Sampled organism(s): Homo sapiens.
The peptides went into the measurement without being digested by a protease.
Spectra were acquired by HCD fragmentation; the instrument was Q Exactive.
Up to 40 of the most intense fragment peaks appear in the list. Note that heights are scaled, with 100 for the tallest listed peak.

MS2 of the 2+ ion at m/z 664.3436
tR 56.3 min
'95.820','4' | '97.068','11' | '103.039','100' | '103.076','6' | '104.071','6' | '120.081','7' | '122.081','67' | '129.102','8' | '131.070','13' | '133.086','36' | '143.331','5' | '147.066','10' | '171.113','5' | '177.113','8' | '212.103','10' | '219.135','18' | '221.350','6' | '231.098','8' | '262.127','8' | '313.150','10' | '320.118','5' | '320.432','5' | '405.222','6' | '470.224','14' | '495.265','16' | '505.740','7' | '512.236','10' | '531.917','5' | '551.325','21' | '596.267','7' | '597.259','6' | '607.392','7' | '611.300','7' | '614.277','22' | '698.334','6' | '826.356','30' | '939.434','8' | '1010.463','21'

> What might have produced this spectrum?
PNTSVDPDLAVVT [confident]

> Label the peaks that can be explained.
219.135 (y2+); 212.103 (b2+); 313.150 (b3+); 614.277 (b6+); 826.356 (b8+); 939.434 (b9+); 596.267 (b6-H2O+)

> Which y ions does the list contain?
y2.

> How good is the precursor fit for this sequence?
Referenced to the computed m/z of 664.3406, the error is +4.5 ppm.